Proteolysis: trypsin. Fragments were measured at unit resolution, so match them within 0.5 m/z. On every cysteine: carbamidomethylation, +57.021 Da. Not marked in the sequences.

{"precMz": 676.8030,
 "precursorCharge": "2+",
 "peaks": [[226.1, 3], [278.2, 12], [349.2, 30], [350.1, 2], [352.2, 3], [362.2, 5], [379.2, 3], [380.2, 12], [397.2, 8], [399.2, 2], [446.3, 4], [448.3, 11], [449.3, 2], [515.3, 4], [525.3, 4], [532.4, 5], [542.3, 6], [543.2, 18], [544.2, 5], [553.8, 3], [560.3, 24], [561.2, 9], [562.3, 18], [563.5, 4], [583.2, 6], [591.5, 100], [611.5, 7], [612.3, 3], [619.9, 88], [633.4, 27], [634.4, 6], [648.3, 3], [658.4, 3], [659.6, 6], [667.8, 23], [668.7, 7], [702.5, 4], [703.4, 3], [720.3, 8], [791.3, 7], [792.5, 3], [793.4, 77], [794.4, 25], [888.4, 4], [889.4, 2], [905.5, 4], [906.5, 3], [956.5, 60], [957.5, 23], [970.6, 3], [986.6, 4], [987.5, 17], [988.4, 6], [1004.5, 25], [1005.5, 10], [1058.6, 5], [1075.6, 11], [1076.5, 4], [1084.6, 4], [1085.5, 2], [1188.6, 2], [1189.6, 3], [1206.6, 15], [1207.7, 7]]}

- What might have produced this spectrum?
  1. GGGPQYCANVAMK 0.99

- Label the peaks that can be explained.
  y2 at 278.2; y3 at 349.2; y4 at 448.3; y5 at 562.3; y6 at 633.4; y7 at 793.4; y8 at 956.5; y9 at 1084.6; y10 2+ at 591.5; y11 2+ at 619.9; y12 2+ at 648.3; b5 at 397.2; b6 at 560.3; b7 at 720.3; b8 at 791.3; b9 at 905.5; b10 at 1004.5; b11 at 1075.6; b12 at 1206.6; b5-H2O at 379.2; b5-NH3 at 380.2; b6-H2O at 542.3; b6-NH3 at 543.2; b9-NH3 at 888.4; b10-H2O at 986.6; b10-NH3 at 987.5; b12-H2O at 1188.6; p-H2O 2+ at 667.8; y3 M+1 at 350.1; y4 M+1 at 449.3; b6 M+1 at 561.2; y5 M+1 at 563.5; y6 M+1 at 634.4; b8 M+1 at 792.5; y7 M+1 at 794.4; b9-NH3 M+1 at 889.4; b9 M+1 at 906.5; y8 M+1 at 957.5; b10-NH3 M+1 at 988.4; b10 M+1 at 1005.5; b11 M+1 at 1076.5; y9 M+1 at 1085.5; b12 M+1 at 1207.7

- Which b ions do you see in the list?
  b5, b6, b7, b8, b9, b10, b11 and b12.

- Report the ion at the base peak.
  m/z 591.5 is due to y10 2+, that is, the last 10 residues (PQYCANVAMK), charge 2+.

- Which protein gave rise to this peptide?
  Argonaute-like protein (CHLRE_04g214250v5, A0A2K3DTU5), residues 775 to 787; number of other genes with the same peptide: 1.

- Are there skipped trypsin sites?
  Missed cleavages: none.